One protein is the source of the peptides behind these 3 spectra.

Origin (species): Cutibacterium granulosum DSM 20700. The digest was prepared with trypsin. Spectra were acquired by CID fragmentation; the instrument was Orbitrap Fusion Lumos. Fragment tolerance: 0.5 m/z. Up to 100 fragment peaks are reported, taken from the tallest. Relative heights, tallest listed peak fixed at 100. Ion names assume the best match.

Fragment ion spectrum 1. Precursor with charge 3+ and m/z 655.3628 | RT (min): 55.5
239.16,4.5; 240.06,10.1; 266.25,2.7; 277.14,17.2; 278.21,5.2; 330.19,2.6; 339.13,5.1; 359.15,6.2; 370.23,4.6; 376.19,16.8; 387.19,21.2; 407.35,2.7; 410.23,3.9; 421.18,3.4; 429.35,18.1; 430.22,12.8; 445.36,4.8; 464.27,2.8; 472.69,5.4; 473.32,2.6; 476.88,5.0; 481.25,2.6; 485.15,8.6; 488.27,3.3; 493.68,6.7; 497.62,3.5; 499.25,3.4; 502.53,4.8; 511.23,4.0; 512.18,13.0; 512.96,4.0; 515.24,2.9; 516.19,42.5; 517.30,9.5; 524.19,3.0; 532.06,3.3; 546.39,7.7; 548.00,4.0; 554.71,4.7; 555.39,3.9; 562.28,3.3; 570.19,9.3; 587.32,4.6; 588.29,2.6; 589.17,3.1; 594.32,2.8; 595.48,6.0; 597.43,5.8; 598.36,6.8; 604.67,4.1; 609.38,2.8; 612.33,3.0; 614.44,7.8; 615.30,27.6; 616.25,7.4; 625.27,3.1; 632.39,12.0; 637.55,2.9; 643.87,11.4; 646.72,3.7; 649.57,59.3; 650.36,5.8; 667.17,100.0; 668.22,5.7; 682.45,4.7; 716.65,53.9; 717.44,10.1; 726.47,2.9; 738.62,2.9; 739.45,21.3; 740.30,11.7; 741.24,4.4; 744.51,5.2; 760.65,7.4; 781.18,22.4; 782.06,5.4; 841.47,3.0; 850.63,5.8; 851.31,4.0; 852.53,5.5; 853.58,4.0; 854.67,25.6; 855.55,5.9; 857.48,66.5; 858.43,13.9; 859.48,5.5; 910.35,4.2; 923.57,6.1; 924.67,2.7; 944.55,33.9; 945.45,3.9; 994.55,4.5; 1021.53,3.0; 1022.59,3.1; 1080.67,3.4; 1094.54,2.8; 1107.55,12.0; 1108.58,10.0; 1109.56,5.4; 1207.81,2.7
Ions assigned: b2-NH3 (240.06) | y3 (359.15) | a3 (376.19) | b3-NH3 (387.19) | b9-H2O++ (512.18) | b4-NH3 (516.19) | b4-NH3 13C (517.30) | y16+++ (570.19) | y5 (595.48) | b5-NH3 (615.30) | b5-NH3 13C (616.25) | b5 (632.39) | prec-H2O+++ (649.57) | y13++ (667.17) | y6 (682.45) | y14++ (716.65) | y7 (739.45) | y7 13C (740.30) | y15++ (781.18) | y8 (852.53) | y16++ (854.67) | y9 (923.57) | y9 13C (924.67) | y10 (994.55)
Putative IDs:
  QQFEVPIQAAIGSHVIAR	99%

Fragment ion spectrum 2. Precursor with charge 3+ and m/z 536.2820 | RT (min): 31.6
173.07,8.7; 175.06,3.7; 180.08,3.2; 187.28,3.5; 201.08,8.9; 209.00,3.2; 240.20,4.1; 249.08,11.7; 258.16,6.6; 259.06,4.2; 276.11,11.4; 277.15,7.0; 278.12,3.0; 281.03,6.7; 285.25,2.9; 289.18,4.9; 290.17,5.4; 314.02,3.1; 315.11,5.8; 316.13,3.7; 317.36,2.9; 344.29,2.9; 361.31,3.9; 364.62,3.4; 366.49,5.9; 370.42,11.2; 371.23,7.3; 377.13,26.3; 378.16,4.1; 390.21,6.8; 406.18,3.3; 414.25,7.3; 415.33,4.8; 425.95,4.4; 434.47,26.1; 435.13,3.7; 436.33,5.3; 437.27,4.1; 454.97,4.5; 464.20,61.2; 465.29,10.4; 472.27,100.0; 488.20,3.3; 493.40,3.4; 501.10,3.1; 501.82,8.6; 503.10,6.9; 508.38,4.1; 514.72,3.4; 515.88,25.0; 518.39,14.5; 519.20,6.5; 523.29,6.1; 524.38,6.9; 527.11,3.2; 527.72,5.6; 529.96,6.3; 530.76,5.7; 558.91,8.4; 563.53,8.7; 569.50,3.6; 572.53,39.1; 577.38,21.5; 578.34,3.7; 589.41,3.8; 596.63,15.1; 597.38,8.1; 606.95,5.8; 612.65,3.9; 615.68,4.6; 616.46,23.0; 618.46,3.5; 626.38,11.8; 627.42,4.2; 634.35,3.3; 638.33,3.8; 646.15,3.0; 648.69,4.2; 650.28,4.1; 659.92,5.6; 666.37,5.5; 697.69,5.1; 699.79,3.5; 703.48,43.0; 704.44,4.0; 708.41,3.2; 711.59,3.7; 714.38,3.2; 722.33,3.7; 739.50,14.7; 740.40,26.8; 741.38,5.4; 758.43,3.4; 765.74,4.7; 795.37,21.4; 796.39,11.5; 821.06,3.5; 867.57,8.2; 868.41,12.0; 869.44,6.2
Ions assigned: y1 (175.06) | y2 (290.17) | b7++ (370.42) | y3 (377.13) | y3 13C (378.16) | b8++ (434.47) | y4 (464.20) | y4 13C (465.29) | b9++ (515.88) | b10-H2O++ (563.53) | b10++ (572.53) | y5 (577.38) | y5 13C (578.34) | b6 (626.38) | b6 13C (627.42) | b7 (739.50) | y6 (740.40) | y6 13C (741.38) | b8 (867.57) | y7 (868.41) | y7 13C (869.44)
Putative IDs:
  RGVQQGLQYLSSDR	99%

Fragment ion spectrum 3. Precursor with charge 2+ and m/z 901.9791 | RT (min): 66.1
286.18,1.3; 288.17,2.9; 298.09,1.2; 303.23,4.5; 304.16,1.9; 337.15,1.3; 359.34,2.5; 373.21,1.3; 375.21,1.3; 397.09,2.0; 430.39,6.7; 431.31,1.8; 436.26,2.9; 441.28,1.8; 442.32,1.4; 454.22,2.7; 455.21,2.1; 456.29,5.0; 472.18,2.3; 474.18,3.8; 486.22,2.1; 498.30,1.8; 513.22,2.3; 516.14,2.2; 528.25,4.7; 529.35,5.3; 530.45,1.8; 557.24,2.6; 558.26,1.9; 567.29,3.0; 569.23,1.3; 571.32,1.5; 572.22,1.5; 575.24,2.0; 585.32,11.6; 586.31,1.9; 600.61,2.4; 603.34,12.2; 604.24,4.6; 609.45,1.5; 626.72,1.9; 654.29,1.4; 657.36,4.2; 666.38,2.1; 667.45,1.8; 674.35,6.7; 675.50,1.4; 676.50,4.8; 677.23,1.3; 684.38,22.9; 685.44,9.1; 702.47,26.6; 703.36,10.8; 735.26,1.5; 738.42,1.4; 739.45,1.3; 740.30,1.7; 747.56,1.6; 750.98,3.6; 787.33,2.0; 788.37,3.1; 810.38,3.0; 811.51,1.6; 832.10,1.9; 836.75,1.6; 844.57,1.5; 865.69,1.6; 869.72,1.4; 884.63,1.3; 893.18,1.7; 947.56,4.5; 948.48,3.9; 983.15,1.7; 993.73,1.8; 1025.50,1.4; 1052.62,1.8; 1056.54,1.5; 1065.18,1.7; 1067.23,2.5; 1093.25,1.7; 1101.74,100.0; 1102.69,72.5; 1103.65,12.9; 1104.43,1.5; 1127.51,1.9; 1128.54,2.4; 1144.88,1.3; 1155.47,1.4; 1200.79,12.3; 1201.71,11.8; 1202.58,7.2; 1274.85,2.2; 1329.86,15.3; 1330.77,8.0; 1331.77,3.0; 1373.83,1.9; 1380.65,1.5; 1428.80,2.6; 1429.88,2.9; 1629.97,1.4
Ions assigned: y3 (359.34) | y4 (430.39) | y4 13C (431.31) | b5-H2O (456.29) | y5 (529.35) | y5 13C (530.45) | b6-H2O (585.32) | b6-H2O 13C (586.31) | b6 (603.34) | b6 13C (604.24) | y6 (676.50) | b7-H2O (684.38) | b7-H2O 13C (685.44) | b7 (702.47) | b7 13C (703.36) | y10 (1101.74) | y10 13C (1102.69) | y11 (1200.79) | y11 13C (1201.71) | b12 (1274.85) | y12 (1329.86) | y12 13C (1330.77) | y13 (1428.80)
Putative IDs:
  MVGSVEVPQEAFVAALR	99%

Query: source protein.
Elongation factor 4 (lepA, U1FA64).

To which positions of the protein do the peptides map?
RGVQQGLQYLSSDR (437-450), QQFEVPIQAAIGSHVIAR (534-551), MVGSVEVPQEAFVAALR (589-605).

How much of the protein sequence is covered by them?
That is 49 of 613 residues, so 8%.